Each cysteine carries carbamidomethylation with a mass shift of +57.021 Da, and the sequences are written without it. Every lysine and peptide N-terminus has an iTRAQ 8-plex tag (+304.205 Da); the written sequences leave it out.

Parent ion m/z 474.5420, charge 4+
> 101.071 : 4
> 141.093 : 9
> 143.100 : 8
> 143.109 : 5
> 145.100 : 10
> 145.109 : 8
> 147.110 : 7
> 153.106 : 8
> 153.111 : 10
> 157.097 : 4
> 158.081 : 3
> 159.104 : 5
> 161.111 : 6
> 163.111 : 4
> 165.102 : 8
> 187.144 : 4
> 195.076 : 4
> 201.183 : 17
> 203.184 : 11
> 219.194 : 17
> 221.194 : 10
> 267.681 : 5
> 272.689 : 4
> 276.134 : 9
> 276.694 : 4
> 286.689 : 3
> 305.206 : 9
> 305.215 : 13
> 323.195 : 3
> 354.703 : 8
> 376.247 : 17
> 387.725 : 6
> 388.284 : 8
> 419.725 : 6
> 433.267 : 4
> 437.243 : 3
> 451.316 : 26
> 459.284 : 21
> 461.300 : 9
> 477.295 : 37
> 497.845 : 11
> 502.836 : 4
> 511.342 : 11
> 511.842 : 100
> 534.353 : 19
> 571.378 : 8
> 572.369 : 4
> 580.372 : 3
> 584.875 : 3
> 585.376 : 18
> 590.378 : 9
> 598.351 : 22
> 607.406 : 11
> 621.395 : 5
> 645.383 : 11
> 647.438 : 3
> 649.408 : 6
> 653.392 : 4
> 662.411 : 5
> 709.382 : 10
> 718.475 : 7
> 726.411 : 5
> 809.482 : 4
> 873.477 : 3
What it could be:
- ATIKFQM(ox)K | very high
Error: -4.7 ppm
Share of listed intensity explained: 55%
Neutral mass: 1894.139 Da
Order not fixed by the main ion series: none
Ions assigned:
| m/z | ion |
|---|---|
| 511.842 | b4^2+ |
| 477.295 | b2 |
| 451.316 | y1 |
| 598.351 | y2 |
| 459.284 | b2-18 |
| 534.353 | y2-64 |
| 585.376 | b5^2+ |
| 376.247 | b1 |
| 305.215 | whole tag |
| 709.382 | y3-17 |
| 590.378 | b3 |
| 276.134 | FQ internal |
| 649.408 | b6^2+ |
| 662.411 | y3-64 |
| 726.411 | y3 |
| 621.395 | y5-64^2+ |
| 502.836 | b4-18^2+ |
| 653.392 | y5^2+ |
| 572.369 | b3-18 |
| 809.482 | y4-64 |
| 101.071 | imm(Q) |
| 873.477 | y4 |
| 437.243 | y4^2+ |
| 580.372 | KF internal |
| 647.438 | TIK internal |

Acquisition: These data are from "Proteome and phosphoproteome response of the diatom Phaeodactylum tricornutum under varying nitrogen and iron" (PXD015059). Organism(s): Phaeodactylum tricornutum. The spectra were recorded on LTQ Orbitrap Velos.